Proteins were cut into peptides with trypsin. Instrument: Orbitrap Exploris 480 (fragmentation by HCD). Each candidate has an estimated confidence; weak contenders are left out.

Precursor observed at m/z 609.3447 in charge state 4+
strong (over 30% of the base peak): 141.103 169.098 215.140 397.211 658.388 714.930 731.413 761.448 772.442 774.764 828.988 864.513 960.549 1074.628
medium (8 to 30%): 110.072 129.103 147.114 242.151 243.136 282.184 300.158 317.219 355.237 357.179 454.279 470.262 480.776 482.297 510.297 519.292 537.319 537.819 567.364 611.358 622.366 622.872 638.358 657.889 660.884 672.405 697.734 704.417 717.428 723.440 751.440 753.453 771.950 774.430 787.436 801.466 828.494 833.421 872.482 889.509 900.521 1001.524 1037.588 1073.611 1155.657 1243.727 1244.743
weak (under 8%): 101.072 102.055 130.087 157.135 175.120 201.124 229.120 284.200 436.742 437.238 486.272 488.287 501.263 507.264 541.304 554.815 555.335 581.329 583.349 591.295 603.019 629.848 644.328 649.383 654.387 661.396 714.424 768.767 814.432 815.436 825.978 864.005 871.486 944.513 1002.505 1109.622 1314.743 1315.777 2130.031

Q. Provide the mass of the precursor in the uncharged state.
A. M = (m/z − 1.00728) × 4 = 2433.350 Da.

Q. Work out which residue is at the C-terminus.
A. R (arginine).

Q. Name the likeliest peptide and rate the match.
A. LETGRFEPALVLAHLDALALER - 99%

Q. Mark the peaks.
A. immonium E 102.055, immonium H 110.072, y1 175.120, a2 215.140, b2 243.136, internal-PAL 282.184, internal-ALV 284.200, internal-LDA 300.158, y4 488.287, b9 2+ 501.263, y9-H2O 2+ 510.297, y9 2+ 519.292, y10 2+ 554.815, y5-H2O 583.349, y11 2+ 611.358, y6-H2O 654.387, y12 2+ 660.884, y6 672.405, y19 3+ 697.734, y13 2+ 717.428, y20 3+ 731.413, y21 3+ 774.430, y21 3+ 13C 774.764, y7 787.436, y15 2+ 801.466, b7 833.421, y8 900.521, b9 1001.524, y9 1037.588

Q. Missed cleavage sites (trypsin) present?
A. The number of missed sites is 1: after R5.

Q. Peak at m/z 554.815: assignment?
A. Peak at m/z 554.815, assigned y10 2+: the last 10 residues (AHLDALALER), charge 2+.